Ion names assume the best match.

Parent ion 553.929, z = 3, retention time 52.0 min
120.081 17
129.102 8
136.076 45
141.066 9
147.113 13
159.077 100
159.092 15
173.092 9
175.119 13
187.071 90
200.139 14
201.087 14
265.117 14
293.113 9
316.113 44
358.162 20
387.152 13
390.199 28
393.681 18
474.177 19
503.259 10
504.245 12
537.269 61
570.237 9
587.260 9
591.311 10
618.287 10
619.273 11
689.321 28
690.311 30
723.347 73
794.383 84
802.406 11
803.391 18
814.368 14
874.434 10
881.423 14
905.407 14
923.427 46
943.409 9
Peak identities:
m/z 175.119: y(1)
m/z 316.113: int. DAE
m/z 387.152: int. ADAE
m/z 474.177: b(4)
m/z 504.245: y(4)
m/z 537.269: y(10)++
m/z 570.237: b(5)-NH3
m/z 587.260: b(5)
m/z 619.273: y(5)
m/z 690.311: y(6)
m/z 803.391: y(7)
m/z 874.434: y(8)
Plausible peptides:
1) QC[Carbamidomethyl]ANLQAAIADAEQ[Deamidated]R (prob. 0.95)
Mods: carbamidomethylation on C2 and deamidation on Q14
Chemical formula: C66H110N22O26S
Explained intensity: 25%
Backbone bonds with an ion: 8 of 14
Measured neutral mass: 1658.765 Da
Order not fixed by the main ion series: Q1-N4, Q6-A7, A12-Q14

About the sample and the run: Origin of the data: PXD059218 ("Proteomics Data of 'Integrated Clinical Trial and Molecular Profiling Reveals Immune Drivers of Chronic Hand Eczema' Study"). Organism(s): Homo sapiens. Sample details: material: skin. Proteins were proteolysed with trypsin. The peptide ions were fragmented by HCD; the mass spectrometer was Orbitrap Exploris 480.